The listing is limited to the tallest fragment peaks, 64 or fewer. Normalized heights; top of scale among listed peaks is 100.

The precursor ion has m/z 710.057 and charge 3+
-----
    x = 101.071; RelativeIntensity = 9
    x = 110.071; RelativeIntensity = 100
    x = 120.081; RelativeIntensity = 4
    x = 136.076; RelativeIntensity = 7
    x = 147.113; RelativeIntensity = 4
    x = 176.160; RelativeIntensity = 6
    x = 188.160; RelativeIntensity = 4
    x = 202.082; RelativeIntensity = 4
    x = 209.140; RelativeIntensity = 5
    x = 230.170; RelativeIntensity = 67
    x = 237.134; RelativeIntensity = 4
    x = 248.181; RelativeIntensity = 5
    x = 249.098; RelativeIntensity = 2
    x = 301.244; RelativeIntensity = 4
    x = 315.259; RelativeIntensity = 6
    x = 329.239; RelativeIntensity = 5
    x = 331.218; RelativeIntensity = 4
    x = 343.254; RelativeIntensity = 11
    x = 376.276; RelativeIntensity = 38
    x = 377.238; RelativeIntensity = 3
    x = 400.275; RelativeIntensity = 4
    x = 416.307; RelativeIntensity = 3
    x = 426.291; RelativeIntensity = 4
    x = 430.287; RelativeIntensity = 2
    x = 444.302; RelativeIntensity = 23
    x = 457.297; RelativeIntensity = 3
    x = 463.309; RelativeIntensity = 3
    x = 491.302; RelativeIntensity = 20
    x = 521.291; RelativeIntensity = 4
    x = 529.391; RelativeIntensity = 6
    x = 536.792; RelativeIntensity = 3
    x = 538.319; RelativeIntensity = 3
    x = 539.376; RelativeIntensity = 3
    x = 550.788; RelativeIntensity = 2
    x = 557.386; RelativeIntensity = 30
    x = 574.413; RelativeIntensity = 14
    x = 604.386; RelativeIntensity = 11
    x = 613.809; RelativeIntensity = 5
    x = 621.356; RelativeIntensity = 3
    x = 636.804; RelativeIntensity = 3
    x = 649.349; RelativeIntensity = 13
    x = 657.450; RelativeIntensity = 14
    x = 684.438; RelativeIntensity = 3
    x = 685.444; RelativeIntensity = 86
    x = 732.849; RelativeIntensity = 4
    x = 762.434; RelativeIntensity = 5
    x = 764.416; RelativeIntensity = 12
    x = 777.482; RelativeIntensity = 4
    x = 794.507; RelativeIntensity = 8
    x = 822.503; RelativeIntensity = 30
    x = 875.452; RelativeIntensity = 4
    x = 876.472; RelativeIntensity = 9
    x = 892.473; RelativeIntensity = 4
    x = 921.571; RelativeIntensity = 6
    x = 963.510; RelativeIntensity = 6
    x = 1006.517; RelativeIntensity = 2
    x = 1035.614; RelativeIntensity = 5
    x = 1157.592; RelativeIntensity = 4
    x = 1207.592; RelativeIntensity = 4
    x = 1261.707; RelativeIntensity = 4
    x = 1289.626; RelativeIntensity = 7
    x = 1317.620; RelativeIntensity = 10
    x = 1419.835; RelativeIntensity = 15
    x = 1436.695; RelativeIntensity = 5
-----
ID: (tmt)-LTLQHVNSNQC(cam)LDK(tmt)
Confidence: 99%
Intensity explained: 75%
Source protein: Polypeptide N-acetylgalactosaminyltransferase 1 (GALNT1, Q10472)
Residues: 513-526
Protein's organism: Homo sapiens
Order taken from the database: none
Matched peaks: 101.071 imm(Q), 110.071 imm(H), 202.082 internal-NS, 209.140 internal-HV-CO, 230.170 whole tag, 237.134 internal-HV, 315.259 a1, 343.254 b1, 376.276 y1, 416.307 a2, 426.291 b2-H2O, 444.302 b2, 491.302 y2, 529.391 a3, 539.376 b3-H2O, 557.386 b3, 604.386 y3, 657.450 a4, 685.444 b4, 764.416 y4, 794.507 a5, 822.503 b5, 875.452 y5-NH3, 892.473 y5, 921.571 b6, 1006.517 y6, 1035.614 b7, 1207.592 y8, 1289.626 y9-NH3

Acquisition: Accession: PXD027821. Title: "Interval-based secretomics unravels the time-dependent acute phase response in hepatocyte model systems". The sample was taken from Homo sapiens. Peptides were produced with trypsin as the protease. Measurements were performed with Q Exactive as the instrument.